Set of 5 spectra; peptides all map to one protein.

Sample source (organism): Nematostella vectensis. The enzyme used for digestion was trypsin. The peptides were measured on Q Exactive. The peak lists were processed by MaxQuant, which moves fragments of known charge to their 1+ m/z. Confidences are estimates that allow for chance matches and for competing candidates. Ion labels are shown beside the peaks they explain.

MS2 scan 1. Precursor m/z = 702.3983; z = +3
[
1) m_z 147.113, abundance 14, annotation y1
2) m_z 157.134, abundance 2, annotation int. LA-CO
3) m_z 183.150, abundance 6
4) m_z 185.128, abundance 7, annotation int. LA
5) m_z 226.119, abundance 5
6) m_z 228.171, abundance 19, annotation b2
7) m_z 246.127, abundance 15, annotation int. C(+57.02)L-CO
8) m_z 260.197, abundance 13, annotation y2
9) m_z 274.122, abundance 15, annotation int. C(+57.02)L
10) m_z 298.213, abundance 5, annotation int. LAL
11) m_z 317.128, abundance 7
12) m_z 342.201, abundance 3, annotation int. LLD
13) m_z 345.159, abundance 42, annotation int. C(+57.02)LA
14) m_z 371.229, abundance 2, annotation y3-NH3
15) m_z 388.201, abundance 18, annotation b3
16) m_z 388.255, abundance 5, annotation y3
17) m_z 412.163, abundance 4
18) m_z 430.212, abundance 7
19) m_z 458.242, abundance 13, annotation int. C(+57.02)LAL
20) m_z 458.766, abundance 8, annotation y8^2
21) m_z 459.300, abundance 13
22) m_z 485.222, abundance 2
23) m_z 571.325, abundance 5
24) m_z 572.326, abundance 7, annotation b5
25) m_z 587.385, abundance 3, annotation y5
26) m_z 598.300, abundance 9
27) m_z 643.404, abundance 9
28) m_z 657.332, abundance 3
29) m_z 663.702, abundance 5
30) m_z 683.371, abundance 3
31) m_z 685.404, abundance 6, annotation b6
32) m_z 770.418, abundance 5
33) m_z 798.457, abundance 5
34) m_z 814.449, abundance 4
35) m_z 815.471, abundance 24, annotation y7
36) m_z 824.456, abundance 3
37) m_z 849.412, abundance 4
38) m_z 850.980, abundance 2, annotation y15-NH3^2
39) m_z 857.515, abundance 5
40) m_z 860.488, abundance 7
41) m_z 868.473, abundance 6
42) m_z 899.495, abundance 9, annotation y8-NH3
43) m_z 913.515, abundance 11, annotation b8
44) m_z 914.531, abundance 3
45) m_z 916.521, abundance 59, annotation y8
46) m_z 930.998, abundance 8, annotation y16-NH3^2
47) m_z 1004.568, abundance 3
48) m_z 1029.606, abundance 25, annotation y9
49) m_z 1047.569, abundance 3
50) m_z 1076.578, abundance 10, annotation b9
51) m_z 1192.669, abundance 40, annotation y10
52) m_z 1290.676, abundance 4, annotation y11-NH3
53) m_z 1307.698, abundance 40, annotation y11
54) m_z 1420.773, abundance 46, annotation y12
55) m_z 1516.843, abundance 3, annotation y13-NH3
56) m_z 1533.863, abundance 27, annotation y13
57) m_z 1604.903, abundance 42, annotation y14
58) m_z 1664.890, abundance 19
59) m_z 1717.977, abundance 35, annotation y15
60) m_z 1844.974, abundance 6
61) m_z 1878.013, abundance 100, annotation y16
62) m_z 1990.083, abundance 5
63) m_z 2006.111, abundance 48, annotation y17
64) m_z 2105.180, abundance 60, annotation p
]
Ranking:
1) VKC(+57.02)LALLDYLTNNKAQLK, confident

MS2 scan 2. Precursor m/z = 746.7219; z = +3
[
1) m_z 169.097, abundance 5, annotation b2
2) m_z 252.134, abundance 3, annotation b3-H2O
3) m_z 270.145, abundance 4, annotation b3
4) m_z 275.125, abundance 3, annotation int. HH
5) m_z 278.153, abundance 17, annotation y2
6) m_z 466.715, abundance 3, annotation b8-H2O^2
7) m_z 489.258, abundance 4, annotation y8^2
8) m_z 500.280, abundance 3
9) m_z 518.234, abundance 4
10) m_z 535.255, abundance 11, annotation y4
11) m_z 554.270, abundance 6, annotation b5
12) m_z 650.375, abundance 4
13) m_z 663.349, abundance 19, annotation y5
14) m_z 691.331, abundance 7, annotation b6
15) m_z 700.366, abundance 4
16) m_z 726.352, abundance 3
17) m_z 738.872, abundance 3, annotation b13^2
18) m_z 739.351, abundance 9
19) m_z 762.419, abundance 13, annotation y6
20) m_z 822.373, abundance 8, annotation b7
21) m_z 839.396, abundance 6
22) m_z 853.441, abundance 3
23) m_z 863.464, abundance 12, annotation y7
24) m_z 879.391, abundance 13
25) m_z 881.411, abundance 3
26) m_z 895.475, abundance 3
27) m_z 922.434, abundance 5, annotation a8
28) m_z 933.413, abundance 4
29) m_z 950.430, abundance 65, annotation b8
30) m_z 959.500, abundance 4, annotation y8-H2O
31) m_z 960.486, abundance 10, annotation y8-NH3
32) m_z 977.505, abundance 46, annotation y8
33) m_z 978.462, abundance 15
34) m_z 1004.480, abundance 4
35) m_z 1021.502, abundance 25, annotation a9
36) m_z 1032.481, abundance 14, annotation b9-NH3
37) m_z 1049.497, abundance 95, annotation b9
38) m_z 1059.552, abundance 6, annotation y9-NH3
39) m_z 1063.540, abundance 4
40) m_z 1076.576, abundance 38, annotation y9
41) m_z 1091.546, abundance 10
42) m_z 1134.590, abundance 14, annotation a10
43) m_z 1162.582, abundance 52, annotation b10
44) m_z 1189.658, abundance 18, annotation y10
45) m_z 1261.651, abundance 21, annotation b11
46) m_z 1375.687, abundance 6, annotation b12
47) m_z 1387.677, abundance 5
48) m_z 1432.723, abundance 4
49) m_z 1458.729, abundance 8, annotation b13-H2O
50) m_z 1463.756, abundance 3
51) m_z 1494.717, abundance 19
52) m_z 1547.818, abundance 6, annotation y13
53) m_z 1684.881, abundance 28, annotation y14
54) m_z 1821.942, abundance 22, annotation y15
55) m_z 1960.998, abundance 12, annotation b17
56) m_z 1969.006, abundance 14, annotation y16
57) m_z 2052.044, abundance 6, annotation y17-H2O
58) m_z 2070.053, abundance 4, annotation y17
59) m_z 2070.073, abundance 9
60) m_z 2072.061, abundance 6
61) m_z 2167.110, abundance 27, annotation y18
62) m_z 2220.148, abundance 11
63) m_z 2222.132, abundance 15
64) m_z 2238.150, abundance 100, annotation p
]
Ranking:
1) APTFHHMQVLVNTVKQEMK, confident

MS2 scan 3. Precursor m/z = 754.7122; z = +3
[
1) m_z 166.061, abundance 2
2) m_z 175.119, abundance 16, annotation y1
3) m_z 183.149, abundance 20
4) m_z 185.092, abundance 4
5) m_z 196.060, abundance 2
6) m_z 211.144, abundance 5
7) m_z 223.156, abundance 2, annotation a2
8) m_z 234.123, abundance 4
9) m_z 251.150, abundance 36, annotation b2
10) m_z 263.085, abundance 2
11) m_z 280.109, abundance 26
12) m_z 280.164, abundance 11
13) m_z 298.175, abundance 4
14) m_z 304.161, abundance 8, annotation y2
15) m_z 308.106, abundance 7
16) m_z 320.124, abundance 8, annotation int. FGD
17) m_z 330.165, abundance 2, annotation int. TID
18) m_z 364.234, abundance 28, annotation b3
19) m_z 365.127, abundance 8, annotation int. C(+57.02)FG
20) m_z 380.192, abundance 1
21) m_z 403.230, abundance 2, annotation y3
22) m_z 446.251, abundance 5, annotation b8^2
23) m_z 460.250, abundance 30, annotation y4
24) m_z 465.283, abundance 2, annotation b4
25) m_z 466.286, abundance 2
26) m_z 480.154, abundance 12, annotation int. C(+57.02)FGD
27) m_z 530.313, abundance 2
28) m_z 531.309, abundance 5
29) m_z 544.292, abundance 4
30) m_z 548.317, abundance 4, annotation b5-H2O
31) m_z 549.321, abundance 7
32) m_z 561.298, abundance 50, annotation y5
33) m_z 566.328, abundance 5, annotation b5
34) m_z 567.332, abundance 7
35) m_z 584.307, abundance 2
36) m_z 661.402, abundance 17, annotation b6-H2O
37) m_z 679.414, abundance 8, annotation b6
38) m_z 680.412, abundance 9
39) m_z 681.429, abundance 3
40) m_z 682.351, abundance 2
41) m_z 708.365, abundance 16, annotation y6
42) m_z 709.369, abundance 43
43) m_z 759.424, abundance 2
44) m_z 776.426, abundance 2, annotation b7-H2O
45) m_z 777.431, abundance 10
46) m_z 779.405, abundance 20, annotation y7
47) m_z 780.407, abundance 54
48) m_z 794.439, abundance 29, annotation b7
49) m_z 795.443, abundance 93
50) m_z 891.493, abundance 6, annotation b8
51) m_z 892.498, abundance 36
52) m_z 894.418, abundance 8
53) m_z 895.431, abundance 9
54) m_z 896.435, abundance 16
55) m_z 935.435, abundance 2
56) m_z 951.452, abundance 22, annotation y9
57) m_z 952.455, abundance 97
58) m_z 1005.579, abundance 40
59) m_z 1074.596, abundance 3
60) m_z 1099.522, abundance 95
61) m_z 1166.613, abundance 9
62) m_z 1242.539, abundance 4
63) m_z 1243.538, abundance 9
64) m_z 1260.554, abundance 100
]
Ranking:
1) LHLTTIDPIC(+57.02)FGDAFTGVER, confident

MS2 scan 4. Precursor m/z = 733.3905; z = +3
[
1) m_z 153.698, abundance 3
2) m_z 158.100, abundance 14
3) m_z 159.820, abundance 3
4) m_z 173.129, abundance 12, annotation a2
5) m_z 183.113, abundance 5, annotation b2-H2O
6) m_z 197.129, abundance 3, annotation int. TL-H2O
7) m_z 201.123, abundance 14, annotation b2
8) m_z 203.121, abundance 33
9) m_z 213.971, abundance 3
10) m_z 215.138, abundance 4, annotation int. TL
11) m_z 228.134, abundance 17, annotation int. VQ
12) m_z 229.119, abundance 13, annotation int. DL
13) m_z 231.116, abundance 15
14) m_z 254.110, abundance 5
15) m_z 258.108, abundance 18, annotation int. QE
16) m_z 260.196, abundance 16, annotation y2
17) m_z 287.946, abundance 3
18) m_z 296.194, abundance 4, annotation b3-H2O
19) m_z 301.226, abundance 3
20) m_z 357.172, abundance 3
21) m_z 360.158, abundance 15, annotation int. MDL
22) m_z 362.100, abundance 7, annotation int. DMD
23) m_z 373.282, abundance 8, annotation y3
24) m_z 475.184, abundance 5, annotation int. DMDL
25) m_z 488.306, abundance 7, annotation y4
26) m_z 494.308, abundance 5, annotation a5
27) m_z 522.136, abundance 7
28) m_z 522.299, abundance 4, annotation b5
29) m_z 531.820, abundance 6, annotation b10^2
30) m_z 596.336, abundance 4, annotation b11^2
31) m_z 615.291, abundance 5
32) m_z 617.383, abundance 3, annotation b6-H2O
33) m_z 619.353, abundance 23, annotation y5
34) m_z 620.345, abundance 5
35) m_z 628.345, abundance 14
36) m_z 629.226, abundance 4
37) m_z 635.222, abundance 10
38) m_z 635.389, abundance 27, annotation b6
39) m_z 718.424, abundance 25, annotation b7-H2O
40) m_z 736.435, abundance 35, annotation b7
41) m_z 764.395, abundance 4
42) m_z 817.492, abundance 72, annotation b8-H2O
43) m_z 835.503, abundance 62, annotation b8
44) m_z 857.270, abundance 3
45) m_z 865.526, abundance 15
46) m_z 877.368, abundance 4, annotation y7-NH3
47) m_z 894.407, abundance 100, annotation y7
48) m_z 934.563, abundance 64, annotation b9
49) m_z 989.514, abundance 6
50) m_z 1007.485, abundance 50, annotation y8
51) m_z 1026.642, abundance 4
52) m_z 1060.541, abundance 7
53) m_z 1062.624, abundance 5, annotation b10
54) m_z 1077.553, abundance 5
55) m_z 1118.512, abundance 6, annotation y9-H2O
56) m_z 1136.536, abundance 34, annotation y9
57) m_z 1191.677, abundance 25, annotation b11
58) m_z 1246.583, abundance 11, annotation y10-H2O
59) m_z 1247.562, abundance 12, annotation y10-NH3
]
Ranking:
1) VTLAHLTVVQELC(+57.02)DMDLLK, confident

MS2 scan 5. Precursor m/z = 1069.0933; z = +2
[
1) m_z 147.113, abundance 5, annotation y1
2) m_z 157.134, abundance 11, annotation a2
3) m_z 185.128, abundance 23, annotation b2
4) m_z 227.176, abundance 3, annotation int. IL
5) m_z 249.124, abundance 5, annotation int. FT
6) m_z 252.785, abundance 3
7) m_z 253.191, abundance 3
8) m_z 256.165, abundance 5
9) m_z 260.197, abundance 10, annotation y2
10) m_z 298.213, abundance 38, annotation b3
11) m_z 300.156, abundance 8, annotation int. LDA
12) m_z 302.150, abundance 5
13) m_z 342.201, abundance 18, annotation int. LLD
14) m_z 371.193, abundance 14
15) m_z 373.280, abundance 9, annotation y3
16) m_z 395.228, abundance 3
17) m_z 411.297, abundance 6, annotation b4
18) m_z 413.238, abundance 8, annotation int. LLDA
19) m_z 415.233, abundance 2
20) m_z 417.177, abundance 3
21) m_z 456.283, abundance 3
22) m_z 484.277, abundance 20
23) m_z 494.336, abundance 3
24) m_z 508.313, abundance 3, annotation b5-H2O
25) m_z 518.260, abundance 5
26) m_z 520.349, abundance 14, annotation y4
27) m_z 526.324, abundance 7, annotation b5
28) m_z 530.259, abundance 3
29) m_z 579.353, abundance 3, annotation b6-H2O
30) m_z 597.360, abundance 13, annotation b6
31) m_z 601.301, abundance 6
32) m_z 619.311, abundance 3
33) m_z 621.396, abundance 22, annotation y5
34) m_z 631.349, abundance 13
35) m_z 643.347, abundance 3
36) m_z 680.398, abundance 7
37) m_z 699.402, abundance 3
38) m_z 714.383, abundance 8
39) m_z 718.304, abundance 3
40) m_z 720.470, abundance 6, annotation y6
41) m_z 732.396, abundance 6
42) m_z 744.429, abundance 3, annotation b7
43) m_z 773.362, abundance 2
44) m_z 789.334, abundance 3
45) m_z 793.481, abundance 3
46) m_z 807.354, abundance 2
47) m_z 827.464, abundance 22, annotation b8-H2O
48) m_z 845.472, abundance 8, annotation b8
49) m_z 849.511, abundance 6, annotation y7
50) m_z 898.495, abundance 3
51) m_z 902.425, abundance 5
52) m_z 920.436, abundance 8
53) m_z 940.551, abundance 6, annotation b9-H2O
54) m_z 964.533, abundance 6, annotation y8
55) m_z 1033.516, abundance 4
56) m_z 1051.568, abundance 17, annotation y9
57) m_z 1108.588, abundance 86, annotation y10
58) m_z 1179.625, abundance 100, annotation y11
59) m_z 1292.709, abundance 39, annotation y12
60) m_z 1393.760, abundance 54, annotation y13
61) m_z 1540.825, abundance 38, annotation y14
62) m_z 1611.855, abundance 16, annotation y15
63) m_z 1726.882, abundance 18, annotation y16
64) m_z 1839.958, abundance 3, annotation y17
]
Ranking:
1) AILLDAFTIAGSDEVTFILK, confident

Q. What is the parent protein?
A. Vitellogenin (NEMVEDRAFT_v1g205229, A7S177).

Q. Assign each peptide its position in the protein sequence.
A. VKCLALLDYLTNNKAQLK (46-63), AILLDAFTIAGSDEVTFILK (442-461), VTLAHLTVVQELCDMDLLK (487-505), APTFHHMQVLVNTVKQEMK (642-660), LHLTTIDPICFGDAFTGVER (1059-1078).

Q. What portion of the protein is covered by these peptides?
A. 6% of the protein: 96 of 1488 residues.